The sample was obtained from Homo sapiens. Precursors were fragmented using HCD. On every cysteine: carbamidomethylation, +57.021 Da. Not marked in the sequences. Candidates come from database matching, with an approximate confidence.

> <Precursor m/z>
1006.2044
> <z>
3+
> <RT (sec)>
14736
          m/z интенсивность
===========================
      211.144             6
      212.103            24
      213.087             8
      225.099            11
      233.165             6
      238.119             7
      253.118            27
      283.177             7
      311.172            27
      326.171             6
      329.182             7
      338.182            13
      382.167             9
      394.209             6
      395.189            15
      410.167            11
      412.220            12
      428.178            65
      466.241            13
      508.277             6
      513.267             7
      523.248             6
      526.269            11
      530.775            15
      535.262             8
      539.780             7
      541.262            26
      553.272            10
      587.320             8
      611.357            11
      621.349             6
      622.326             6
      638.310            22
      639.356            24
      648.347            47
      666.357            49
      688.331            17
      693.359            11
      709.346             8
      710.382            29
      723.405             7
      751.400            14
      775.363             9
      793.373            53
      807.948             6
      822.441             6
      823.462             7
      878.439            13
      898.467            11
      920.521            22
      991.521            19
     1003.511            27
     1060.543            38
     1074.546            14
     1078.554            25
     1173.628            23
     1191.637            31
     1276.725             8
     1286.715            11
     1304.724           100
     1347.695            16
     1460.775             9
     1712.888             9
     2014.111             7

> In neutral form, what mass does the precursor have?
Take the m/z, subtract 1.00728, multiply what remains by 3, and you get 3015.591 Da.

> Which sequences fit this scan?
SHIQSLPDLSLLPNVTGGLAPLPSAGDLFS - very high

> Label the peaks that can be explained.
y2 253.118
y8 793.373
y10 1003.511
y11 1074.546
y18 1712.888
b2 225.099
b3 338.182
b4 466.241
b5 553.272
b6 666.357
b8 878.439
b9 991.521
b10 1078.554
b10(2+) 539.780
b11 1191.637
b12 1304.724
b15(2+) 807.948
b20 2014.111
y8-H2O 775.363
b5-H2O 535.262
b6-H2O 648.347
b10-H2O 1060.543
b10-H2O(2+) 530.775
b11-H2O 1173.628
b11-H2O(2+) 587.320
b12-H2O 1286.715
a12 1276.725
internal-LP 211.144
internal-PN 212.103
internal-PD 213.087
internal-PNV 311.172
internal-LPD 326.171
internal-IQS 329.182
internal-PNVT 412.220
internal-PSAGD 428.178
internal-PSAGDL 541.262

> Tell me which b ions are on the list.
b2, b3, b4, b5, b6, b8, b9, b10, b11, b12, b15 and b20.

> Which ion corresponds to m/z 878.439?
m/z 878.439 represents b8, namely the first 8 residues (SHIQSLPD), charge 1+.